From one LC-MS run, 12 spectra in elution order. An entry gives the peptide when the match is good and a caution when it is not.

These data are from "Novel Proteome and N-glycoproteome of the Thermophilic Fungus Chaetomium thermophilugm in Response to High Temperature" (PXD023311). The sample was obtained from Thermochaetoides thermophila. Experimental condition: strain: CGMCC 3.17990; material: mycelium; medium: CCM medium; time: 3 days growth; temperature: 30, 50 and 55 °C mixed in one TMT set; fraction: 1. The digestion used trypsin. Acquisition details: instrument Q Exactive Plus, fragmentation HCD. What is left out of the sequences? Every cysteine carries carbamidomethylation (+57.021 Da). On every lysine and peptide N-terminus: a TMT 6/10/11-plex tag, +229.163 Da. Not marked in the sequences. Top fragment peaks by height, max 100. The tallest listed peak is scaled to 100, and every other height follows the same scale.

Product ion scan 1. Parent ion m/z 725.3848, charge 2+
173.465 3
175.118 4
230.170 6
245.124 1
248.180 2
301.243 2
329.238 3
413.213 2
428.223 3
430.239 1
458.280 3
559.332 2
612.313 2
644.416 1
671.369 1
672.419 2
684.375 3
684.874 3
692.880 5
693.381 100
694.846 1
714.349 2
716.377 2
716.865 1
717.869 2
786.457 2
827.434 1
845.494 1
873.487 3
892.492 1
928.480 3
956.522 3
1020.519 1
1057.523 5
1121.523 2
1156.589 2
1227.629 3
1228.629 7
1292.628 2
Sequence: VETINSM[+15.9949]PASR
Match confidence: 90%
Modified residues: oxidation on M7
Molecular formula: C57[13C]4H105N16[15N]O21S
Bond coverage: 7 of 10
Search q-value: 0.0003
From protein: Uncharacterized protein (CTHT_0019780, G0S360)
Protein positions: 272-282
Protein's organism: Chaetomium thermophilum
Observed mass: 1448.755 Da
Order not fixed by the main ion series: I4-N5, P8-S10
Fragment assignments: 175.118 is y1; 430.239 is y4; 1121.523 is y10; 329.238 is b1; 458.280 is b2; 559.332 is b3; 786.457 is b5; 873.487 is b6; 1020.519 is b7; 245.124 is y2-NH3; 413.213 is y4-NH3; 714.349 is y7-CH4SO; 827.434 is y8-CH4SO; 928.480 is y9-CH4SO; 1057.523 is y10-CH4SO; 956.522 is b7-CH4SO; 301.243 is a1; 845.494 is a6; 693.381 is p-CH4SO++; 716.377 is p-H2O++; 716.865 is p-NH3++; 230.170 is whole tag

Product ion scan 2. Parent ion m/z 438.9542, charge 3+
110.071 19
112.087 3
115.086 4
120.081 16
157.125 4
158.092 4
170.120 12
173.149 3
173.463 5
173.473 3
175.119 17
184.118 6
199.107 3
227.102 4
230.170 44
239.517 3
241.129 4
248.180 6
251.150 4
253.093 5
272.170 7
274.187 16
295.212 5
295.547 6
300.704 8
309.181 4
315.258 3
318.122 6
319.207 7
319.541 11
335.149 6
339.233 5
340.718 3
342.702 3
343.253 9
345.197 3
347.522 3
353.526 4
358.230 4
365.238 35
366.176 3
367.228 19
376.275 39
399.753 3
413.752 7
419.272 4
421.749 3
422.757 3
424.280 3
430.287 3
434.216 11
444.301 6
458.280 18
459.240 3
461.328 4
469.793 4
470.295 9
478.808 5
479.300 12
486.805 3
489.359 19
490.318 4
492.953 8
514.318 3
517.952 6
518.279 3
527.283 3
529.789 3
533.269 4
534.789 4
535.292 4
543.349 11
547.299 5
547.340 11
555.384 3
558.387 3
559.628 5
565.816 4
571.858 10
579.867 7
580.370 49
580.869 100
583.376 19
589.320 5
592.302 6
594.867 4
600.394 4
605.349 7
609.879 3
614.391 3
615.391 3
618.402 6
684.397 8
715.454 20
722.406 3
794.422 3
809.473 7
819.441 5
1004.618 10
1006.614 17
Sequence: LTRPEIK
Match confidence: 99%
Modified residues: only the fixed ones
Molecular formula: C54[13C]8H109N13[15N]2O15
Bond coverage: 6 of 6
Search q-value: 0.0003
From protein: non-specific serine/threonine protein kinase (CTHT_0070000, G0SHH1)
Protein positions: 112-118
Protein's organism: Chaetomium thermophilum
Observed mass: 1313.841 Da
Order not fixed by the main ion series: none
Fragment assignments: 376.275 is y1; 489.359 is y2; 618.402 is y3; 715.454 is y4; 358.230 is y4++; 486.805 is y6++; 343.253 is b1; 444.301 is b2; 300.704 is b3++; 413.752 is b5++; 470.295 is b6++; 600.394 is y3-H2O; 583.376 is b3-NH3; 340.718 is b4-NH3++; 809.473 is b5-NH3; 315.258 is a1; 112.087 is imm. R-NH3; 230.170 is whole tag

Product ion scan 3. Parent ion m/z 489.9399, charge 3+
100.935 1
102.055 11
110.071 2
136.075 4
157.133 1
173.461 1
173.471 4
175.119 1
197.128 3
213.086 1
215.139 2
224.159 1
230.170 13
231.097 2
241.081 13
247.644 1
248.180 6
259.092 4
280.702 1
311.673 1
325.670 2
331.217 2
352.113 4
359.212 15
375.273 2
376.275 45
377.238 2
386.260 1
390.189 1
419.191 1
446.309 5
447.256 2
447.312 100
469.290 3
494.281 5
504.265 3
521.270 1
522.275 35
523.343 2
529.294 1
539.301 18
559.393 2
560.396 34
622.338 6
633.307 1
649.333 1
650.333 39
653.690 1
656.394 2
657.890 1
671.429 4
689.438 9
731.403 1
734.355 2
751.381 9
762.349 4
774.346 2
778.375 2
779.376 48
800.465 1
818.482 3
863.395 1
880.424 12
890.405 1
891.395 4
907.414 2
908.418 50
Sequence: EYQEEIAK
Match confidence: 99%
Modified residues: only the fixed ones
Molecular formula: C60[13C]8H108N12[15N]2O21
Bond coverage: 7 of 7
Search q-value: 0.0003
From protein: threonine--tRNA ligase (CTHT_0048800, G0SB41)
Protein positions: 59-66
Protein's organism: Chaetomium thermophilum
Observed mass: 1466.798 Da
Order not fixed by the main ion series: none
Fragment assignments: 376.275 is y1; 447.312 is y2; 224.159 is y2++; 560.396 is y3; 280.702 is y3++; 689.438 is y4; 818.482 is y5; 359.212 is b1; 522.275 is b2; 650.333 is b3; 779.376 is b4; 908.418 is b5; 671.429 is y4-H2O; 800.465 is y5-H2O; 504.265 is b2-H2O; 633.307 is b3-NH3; 762.349 is b4-NH3; 890.405 is b5-H2O; 891.395 is b5-NH3; 331.217 is a1; 494.281 is a2; 622.338 is a3; 751.381 is a4; 880.424 is a5; 231.097 is internal EE-CO; 241.081 is internal EE-H2O; 259.092 is internal EE; 102.055 is imm. E; 136.075 is imm. Y; 230.170 is whole tag

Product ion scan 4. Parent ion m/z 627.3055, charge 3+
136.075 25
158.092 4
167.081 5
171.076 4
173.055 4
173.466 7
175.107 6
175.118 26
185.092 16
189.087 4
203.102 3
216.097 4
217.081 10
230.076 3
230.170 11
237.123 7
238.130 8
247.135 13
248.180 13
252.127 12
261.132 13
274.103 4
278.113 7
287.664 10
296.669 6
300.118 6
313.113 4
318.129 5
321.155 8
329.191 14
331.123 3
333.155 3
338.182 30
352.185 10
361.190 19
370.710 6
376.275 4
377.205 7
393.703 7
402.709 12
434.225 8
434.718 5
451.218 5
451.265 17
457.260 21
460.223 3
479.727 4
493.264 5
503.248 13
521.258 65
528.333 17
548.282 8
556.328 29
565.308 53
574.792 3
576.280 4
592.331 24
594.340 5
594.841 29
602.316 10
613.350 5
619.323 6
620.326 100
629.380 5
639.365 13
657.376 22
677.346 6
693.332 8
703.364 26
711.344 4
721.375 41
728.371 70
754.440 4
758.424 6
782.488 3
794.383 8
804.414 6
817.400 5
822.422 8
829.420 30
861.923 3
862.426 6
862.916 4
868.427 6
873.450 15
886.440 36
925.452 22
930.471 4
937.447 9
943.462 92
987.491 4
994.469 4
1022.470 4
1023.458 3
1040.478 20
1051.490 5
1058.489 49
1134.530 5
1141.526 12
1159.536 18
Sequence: M[+15.9949]GSVTTDGGTYNIYR
Match confidence: 99%
Modified residues: oxidation on M1
Molecular formula: C77[13C]4H127N20[15N]O28S
Bond coverage: 14 of 14
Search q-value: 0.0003
From protein: Endo-1,4-beta-xylanase (CTHT_0042130, G0SAF9)
Protein positions: 116-130
Protein's organism: Chaetomium thermophilum
Observed mass: 1878.895 Da
Order not fixed by the main ion series: none
Fragment assignments: 175.118 is y1; 338.182 is y2; 451.265 is y3; 565.308 is y4; 728.371 is y5; 829.420 is y6; 886.440 is y7; 943.462 is y8; 1058.489 is y9; 1159.536 is y10; 377.205 is b1; 434.225 is b2; 521.258 is b3; 620.326 is b4; 721.375 is b5; 822.422 is b6; 937.447 is b7; 994.469 is b8; 1051.490 is b9; 158.092 is y1-NH3; 321.155 is y2-NH3; 548.282 is y4-NH3; 711.344 is y5-NH3; 868.427 is y7-H2O; 434.718 is y7-H2O++; 925.452 is y8-H2O; 1040.478 is y9-H2O; 1141.526 is y10-H2O; 457.260 is b3-CH4SO; 503.248 is b3-H2O; 556.328 is b4-CH4SO; 602.316 is b4-H2O; 657.376 is b5-CH4SO; 703.364 is b5-H2O; 758.424 is b6-CH4SO; 804.414 is b6-H2O; 873.450 is b7-CH4SO; 930.471 is b8-CH4SO; 987.491 is b9-CH4SO; 1134.530 is b10-H2O; 493.264 is a3; 592.331 is a4; 173.055 is internal DG; 175.107 is internal TT-CO; 185.092 is internal TT-H2O; 189.087 is internal TD-CO; 203.102 is internal TT; 216.097 is internal GGT; 217.081 is internal TD; 230.076 is internal DGG; 274.103 is internal TDG; 278.113 is internal YN; 300.118 is internal TTD-H2O; 318.129 is internal TTD; 331.123 is internal TDGG; 136.075 is imm. Y; 230.170 is whole tag

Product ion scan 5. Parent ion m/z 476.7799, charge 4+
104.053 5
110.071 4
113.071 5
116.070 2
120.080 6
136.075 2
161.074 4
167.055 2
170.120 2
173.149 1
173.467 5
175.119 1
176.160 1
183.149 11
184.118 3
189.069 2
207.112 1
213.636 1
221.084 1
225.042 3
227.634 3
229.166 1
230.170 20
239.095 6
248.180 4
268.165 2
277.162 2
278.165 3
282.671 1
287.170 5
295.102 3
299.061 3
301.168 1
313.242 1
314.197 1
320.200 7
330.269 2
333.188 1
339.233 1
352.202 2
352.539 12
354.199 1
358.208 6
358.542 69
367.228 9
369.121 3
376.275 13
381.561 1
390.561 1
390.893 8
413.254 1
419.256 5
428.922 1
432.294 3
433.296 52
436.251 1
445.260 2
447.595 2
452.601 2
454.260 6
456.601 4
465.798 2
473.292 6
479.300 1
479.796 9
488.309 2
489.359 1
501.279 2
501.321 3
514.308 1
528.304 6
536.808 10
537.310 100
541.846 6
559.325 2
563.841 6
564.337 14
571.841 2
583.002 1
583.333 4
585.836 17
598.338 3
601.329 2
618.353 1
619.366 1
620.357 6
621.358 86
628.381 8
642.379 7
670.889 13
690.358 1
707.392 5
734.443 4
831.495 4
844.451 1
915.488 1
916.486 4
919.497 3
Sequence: HSFKDPIGMGK
Match confidence: 99%
Modified residues: only the fixed ones
Molecular formula: C78[13C]12H145N18[15N]3O21S
Bond coverage: 10 of 10
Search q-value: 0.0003
From protein: alpha-glucosidase (CTHT_0064960, G0SG42)
Protein positions: 458-468
Protein's organism: Chaetomium thermophilum
Observed mass: 1903.090 Da
Order not fixed by the main ion series: none
Fragment assignments: 376.275 is y1; 433.296 is y2; 564.337 is y3; 282.671 is y3++; 621.358 is y4; 734.443 is y5; 831.495 is y6; 367.228 is b1; 184.118 is b1++; 454.260 is b2; 227.634 is b2++; 601.329 is b3; 301.168 is b3++; 479.796 is b4++; 320.200 is b4+++; 537.310 is b5++; 358.542 is b5+++; 585.836 is b6++; 390.893 is b6+++; 642.379 is b7++; 670.889 is b8++; 447.595 is b8+++; 436.251 is b2-H2O; 528.304 is b5-H2O++; 339.233 is a1; 161.074 is internal GM-CO; 189.069 is internal GM; 268.165 is internal PIG; 473.292 is internal KD; 620.357 is internal FKD; 707.392 is internal SFKD; 104.053 is imm. M; 110.071 is imm. H; 120.080 is imm. F; 230.170 is whole tag

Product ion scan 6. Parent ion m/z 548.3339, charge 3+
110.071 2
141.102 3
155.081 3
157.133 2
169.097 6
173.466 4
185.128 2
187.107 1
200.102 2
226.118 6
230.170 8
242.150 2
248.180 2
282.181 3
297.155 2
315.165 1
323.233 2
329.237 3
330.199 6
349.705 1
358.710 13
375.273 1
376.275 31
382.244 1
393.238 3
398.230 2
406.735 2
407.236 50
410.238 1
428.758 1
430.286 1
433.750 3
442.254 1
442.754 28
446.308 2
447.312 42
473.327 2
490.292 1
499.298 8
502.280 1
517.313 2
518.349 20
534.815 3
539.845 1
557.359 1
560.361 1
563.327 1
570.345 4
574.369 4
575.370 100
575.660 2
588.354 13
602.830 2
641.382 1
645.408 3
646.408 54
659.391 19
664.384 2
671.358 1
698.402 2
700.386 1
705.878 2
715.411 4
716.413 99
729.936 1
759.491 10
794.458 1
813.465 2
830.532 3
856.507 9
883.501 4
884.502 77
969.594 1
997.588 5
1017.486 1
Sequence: VTSAAGPALAGAAK
Match confidence: 99%
Modified residues: only the fixed ones
Molecular formula: C67[13C]8H129N17[15N]2O21
Bond coverage: 13 of 13
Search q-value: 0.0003
From protein: ATP synthase-like protein (CTHT_0058350, G0SCT4)
Protein positions: 62-75
Protein's organism: Chaetomium thermophilum
Observed mass: 1641.980 Da
Order not fixed by the main ion series: none
Fragment assignments: 376.275 is y1; 447.312 is y2; 518.349 is y3; 575.370 is y4; 646.408 is y5; 759.491 is y6; 830.532 is y7; 329.237 is b1; 430.286 is b2; 517.313 is b3; 588.354 is b4; 659.391 is b5; 716.413 is b6; 813.465 is b7; 884.502 is b8; 997.588 is b9; 557.359 is y4-H2O; 570.345 is b4-H2O; 641.382 is b5-H2O; 698.402 is b6-H2O; 560.361 is a4; 856.507 is a8; 969.594 is a9; 141.102 is internal PA-CO; 155.081 is internal GP; 157.133 is internal AL-CO; 169.097 is internal PA; 185.128 is internal AL; 200.102 is internal AAG; 226.118 is internal AGP; 242.150 is internal LAG; 282.181 is internal PAL; 297.155 is internal AAGP; 410.238 is internal PALAG; 230.170 is whole tag

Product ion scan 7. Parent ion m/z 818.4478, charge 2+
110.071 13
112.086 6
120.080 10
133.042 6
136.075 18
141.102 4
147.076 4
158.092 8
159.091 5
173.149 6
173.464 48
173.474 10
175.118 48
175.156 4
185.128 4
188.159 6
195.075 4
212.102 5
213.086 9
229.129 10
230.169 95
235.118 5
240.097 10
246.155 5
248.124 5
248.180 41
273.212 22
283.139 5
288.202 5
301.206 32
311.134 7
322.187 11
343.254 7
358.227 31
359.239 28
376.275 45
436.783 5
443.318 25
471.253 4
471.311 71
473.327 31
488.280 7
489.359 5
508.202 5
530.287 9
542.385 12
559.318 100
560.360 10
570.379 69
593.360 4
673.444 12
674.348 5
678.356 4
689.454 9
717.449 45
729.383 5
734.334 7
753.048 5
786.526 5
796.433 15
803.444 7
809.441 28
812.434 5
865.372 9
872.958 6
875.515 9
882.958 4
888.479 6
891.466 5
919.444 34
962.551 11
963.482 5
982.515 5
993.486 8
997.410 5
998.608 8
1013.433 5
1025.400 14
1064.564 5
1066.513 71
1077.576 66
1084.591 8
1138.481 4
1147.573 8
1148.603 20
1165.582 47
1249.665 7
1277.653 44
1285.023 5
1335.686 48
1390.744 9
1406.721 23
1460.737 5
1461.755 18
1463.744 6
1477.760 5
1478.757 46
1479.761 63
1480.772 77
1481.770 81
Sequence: AGLVFTGSDAELAR
Match confidence: 99%
Modified residues: only the fixed ones
Molecular formula: C69[13C]4H119N18[15N]O23
Bond coverage: 12 of 13
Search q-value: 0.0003
From protein: Histone deacetylase (CTHT_0004840, G0RXZ5)
Protein positions: 117-130
Protein's organism: Chaetomium thermophilum
Observed mass: 1634.881 Da
Order not fixed by the main ion series: T6-G7
Fragment assignments: 175.118 is y1; 246.155 is y2; 359.239 is y3; 488.280 is y4; 559.318 is y5; 674.348 is y6; 919.444 is y9; 1066.513 is y10; 1165.582 is y11; 1335.686 is y13; 301.206 is b1; 358.227 is b2; 471.311 is b3; 570.379 is b4; 717.449 is b5; 875.515 is b7; 962.551 is b8; 1077.576 is b9; 1148.603 is b10; 1277.653 is b11; 1390.744 is b12; 158.092 is y1-NH3; 229.129 is y2-NH3; 471.253 is y4-NH3; 1147.573 is y11-H2O; 273.212 is a1; 443.318 is a3; 542.385 is a4; 689.454 is a5; 1249.665 is a11; 809.441 is p-H2O++; 185.128 is internal LA; 112.086 is imm. R-NH3; 120.080 is imm. F; 230.169 is whole tag

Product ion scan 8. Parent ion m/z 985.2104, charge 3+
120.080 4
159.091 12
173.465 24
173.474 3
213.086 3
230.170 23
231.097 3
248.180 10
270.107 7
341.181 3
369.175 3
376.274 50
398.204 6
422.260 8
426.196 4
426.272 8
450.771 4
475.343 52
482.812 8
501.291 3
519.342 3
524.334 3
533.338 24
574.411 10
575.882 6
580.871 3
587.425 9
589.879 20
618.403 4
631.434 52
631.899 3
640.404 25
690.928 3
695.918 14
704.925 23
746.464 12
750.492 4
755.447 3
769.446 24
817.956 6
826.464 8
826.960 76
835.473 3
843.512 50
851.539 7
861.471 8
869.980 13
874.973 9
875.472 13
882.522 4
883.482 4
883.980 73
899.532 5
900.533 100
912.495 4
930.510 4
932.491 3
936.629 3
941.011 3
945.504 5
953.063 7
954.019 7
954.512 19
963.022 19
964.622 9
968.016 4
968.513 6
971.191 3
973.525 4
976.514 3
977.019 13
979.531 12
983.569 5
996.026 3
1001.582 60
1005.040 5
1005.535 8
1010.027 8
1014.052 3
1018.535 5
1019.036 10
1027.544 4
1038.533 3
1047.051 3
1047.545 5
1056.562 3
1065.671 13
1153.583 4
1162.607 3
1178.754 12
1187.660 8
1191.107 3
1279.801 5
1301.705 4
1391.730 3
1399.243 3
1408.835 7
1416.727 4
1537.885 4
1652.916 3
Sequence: KYTLTLTEEDNWTGPDGVVK
Match confidence: 99%
Modified residues: only the fixed ones
Molecular formula: C125[13C]12H216N27[15N]3O41
Bond coverage: 19 of 19
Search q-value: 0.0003
From protein: laccase (CTHT_0020300, G0S3A5)
Protein positions: 70-89
Protein's organism: Chaetomium thermophilum
Observed mass: 2952.609 Da
Order not fixed by the main ion series: none
Fragment assignments: 376.274 is y1; 475.343 is y2; 574.411 is y3; 631.434 is y4; 746.464 is y5; 843.512 is y6; 422.260 is y6++; 900.533 is y7; 450.771 is y7++; 1001.582 is y8; 501.291 is y8++; 1187.660 is y9; 1301.705 is y10; 1416.727 is y11; 587.425 is b1; 750.492 is b2; 851.539 is b3; 426.272 is b3++; 964.622 is b4; 482.812 is b4++; 1065.671 is b5; 533.338 is b5++; 1178.754 is b6; 589.879 is b6++; 1279.801 is b7; 640.404 is b7++; 1408.835 is b8; 704.925 is b8++; 1537.885 is b9; 769.446 is b9++; 1652.916 is b10; 826.960 is b10++; 883.980 is b11++; 977.019 is b12++; 1027.544 is b13++; 882.522 is y7-H2O; 983.569 is y8-H2O; 524.334 is b5-H2O++; 580.871 is b6-H2O++; 695.918 is b8-H2O++; 817.956 is b10-H2O++; 874.973 is b11-H2O++; 875.472 is b11-NH3++; 968.016 is b12-H2O++; 968.513 is b12-NH3++; 1018.535 is b13-H2O++; 1019.036 is b13-NH3++; 1047.051 is b14-H2O++; 1047.545 is b14-NH3++; 1153.583 is b16-NH3++; 936.629 is a4; 979.531 is p-NH3+++; 213.086 is internal PD; 231.097 is internal TE; 270.107 is internal GPD; 369.175 is internal PDGV; 159.091 is imm. W; 230.170 is whole tag

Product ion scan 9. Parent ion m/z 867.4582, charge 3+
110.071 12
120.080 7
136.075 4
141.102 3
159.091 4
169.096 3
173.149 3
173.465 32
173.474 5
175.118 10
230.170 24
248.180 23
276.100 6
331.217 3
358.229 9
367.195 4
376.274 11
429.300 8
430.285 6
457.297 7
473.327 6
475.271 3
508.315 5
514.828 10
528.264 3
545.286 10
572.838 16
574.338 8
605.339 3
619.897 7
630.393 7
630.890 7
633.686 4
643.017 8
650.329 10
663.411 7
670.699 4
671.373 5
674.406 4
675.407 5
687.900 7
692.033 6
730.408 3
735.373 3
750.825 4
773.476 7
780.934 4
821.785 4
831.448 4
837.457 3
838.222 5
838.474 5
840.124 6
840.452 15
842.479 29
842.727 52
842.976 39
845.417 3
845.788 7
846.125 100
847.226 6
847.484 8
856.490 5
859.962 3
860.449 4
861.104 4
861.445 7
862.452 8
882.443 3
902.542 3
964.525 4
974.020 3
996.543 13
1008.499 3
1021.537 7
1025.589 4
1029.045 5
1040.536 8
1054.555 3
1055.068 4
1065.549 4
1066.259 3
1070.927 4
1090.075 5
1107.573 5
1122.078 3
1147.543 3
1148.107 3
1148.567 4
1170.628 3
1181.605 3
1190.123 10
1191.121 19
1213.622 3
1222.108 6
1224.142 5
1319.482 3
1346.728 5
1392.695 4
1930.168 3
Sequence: QVMM[+15.9949]FSATLSDEIKPICR
Match confidence: 45%
Other contenders: QVM[+15.9949]MFSATLSDEIKPICR [45%]
Same sequence; the site is what is uncertain.
From protein: ATP-dependent RNA helicase SUB2 (CTHT_0012740, G0S189)
Protein positions: 230-247
Protein's organism: Chaetomium thermophilum
Observed mass: 2599.353 Da
Fragment assignments, taking the likeliest candidate: 175.118 is y1; 545.286 is y4; 902.542 is y5; 508.315 is y6++; 572.838 is y7++; 1346.728 is y9; 730.408 is y10++; 780.934 is y11++; 859.962 is y13++; 1122.078 is y17++; 358.229 is b1; 457.297 is b2; 735.373 is b4; 882.443 is b5; 1213.622 is b17++; 528.264 is y4-NH3; 1090.075 is y17-CH4SO++; 671.373 is b4-CH4SO; 1392.695 is b11-CH4SO; 429.300 is a2; 846.125 is p-CH4SO+++; 120.080 is imm. F; 230.170 is whole tag

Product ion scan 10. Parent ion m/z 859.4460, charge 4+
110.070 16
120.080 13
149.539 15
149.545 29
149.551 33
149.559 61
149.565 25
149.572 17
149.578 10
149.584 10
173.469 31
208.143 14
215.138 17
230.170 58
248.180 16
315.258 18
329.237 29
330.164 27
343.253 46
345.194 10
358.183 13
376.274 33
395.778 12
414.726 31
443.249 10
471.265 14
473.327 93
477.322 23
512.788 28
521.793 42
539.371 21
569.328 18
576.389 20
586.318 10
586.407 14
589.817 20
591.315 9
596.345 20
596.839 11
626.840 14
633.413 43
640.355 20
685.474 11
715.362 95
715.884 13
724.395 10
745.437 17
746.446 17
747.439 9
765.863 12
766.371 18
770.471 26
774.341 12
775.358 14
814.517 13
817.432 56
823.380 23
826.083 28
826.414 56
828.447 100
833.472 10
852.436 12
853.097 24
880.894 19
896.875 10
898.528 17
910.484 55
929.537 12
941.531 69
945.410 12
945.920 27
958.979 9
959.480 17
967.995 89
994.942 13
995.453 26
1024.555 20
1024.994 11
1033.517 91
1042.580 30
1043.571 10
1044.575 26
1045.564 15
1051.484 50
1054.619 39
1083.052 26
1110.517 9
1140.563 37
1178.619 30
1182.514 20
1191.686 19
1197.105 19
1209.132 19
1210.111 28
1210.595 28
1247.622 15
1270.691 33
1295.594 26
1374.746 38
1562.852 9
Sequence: VPCELLTLDVMDVSGEQQHGVQHGVTK
Match confidence: 99%
Modified residues: only the fixed ones
Molecular formula: C142[13C]8H246N38[15N]2O47S2
Bond coverage: 21 of 26
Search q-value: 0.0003
From protein: Endoplasmic reticulum-Golgi intermediate compartment protein (CTHT_0054620, G0SBS5)
Protein positions: 79-105
Protein's organism: Chaetomium thermophilum
Observed mass: 3433.755 Da
Order not fixed by the main ion series: P2-C3, V13-S14, G15-E16, G20-V21
Fragment assignments: 376.274 is y1; 477.322 is y2; 576.389 is y3; 633.413 is y4; 770.471 is y5; 898.528 is y6; 1054.619 is y8; 1191.686 is y9; 596.345 is y9++; 724.395 is y11++; 817.432 is y13++; 910.484 is y15++; 967.995 is y16++; 1033.517 is y17++; 1083.052 is y18++; 1140.563 is y19++; 1197.105 is y20++; 1247.622 is y21++; 329.237 is b1; 586.318 is b3; 715.362 is b4; 828.447 is b5; 941.531 is b6; 1042.580 is b7; 1270.691 is b9; 715.884 is y11-NH3++; 852.436 is y14-NH3++; 959.480 is y16-NH3++; 1024.994 is y17-NH3++; 1210.595 is b20-H2O++; 215.138 is internal LT; 330.164 is internal TLD; 443.249 is internal LTLD; 110.070 is imm. H; 230.170 is whole tag

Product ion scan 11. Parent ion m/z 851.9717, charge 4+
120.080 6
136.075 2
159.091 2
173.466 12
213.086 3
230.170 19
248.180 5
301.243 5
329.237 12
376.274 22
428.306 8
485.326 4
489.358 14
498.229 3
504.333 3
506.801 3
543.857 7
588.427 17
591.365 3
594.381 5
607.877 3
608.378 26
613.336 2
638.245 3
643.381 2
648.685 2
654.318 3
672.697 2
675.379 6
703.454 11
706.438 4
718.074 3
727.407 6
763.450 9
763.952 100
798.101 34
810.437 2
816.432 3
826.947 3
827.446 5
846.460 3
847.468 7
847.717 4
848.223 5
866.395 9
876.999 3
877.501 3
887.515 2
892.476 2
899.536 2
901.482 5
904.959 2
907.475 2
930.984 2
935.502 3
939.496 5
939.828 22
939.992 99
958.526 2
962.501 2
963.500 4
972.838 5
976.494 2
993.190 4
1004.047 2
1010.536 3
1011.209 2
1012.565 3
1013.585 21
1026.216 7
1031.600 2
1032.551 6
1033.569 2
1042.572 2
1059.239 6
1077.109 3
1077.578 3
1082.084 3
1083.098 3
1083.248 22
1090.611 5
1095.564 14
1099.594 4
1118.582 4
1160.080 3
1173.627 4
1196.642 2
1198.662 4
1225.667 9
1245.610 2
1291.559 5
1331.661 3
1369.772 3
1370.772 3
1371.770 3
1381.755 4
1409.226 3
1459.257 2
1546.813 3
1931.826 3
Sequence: VVGPFKEPVDPERDGVPDYFDVIK
Match confidence: 99%
Modified residues: only the fixed ones
Molecular formula: C150[13C]12H249N32[15N]3O44
Bond coverage: 15 of 23
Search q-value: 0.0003
From protein: Bromo domain-containing protein (CTHT_0038800, G0S8N9)
Protein positions: 343-366
Protein's organism: Chaetomium thermophilum
Observed mass: 3403.858 Da
Order not fixed by the main ion series: P4-K6, P8-V9, P11-E12, R13-D14, G15-V16, P17-D18, Y19-F20
Fragment assignments: 376.274 is y1; 489.358 is y2; 588.427 is y3; 703.454 is y4; 1013.585 is y6; 1225.667 is y8; 613.336 is y8++; 1381.755 is y10; 826.947 is y12++; 939.992 is y14++; 1095.564 is y17++; 1160.080 is y18++; 993.190 is y22+++; 1026.216 is y23+++; 329.237 is b1; 428.306 is b2; 485.326 is b3; 543.857 is b6++; 608.378 is b7++; 706.438 is b9++; 763.952 is b10++; 876.999 is b12++; 1012.565 is b14++; 675.379 is b14+++; 1090.611 is b16++; 727.407 is b16+++; 1196.642 is b18++; 798.101 is b18+++; 901.482 is b20+++; 1409.226 is b21++; 939.828 is b21+++; 972.838 is b22+++; 1010.536 is b23+++; 930.984 is y14-H2O++; 1004.047 is b14-NH3++; 1032.551 is b15-NH3++; 1082.084 is b16-NH3++; 301.243 is a1; 847.468 is p-H2O++++; 847.717 is p-NH3++++; 213.086 is internal DP; 498.229 is internal DPER; 638.245 is internal PDYFD; 654.318 is internal PERDGV; 120.080 is imm. F; 136.075 is imm. Y; 230.170 is whole tag; 827.446 is y12++ iso1; 877.501 is b12++ iso1

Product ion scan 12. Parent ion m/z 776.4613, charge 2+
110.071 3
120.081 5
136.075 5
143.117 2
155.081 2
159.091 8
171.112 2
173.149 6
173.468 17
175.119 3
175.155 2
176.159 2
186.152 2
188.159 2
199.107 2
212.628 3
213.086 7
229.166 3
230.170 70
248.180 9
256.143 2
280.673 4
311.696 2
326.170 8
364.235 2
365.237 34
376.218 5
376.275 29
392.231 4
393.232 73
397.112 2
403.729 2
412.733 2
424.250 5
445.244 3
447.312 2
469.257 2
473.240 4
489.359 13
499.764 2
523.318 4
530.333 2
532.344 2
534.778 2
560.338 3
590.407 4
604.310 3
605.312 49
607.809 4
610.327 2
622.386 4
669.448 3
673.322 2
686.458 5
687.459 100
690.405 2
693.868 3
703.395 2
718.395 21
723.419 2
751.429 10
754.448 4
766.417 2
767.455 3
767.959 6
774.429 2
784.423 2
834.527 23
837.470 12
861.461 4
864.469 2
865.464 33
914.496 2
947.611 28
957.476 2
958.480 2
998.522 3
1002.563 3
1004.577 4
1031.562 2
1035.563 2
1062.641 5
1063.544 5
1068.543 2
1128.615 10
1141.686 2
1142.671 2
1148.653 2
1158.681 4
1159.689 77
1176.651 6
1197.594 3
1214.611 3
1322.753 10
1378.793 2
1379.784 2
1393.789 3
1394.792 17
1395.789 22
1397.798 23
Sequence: YPDLFPTLK
Match confidence: 99%
Modified residues: only the fixed ones
Molecular formula: C70[13C]8H120N12[15N]2O18
Bond coverage: 8 of 8
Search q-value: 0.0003
From protein: Metalloendopeptidase-like protein (CTHT_0036690, G0S7K9)
Protein positions: 238-246
Protein's organism: Chaetomium thermophilum
Observed mass: 1550.908 Da
Order not fixed by the main ion series: none
Fragment assignments: 376.275 is y1; 489.359 is y2; 590.407 is y3; 687.459 is y4; 834.527 is y5; 947.611 is y6; 1062.641 is y7; 1159.689 is y8; 393.232 is b1; 605.312 is b3; 718.395 is b4; 865.464 is b5; 1176.651 is b8; 669.448 is y4-H2O; 1141.686 is y8-H2O; 1142.671 is y8-NH3; 365.237 is a1; 690.405 is a4; 837.470 is a5; 1148.653 is a8; 767.455 is p-H2O++; 171.112 is internal PT-CO; 199.107 is internal PT; 213.086 is internal PD; 326.170 is internal PDL; 473.240 is internal PDLF; 120.081 is imm. F; 136.075 is imm. Y; 230.170 is whole tag; 767.959 is p-H2O++ iso1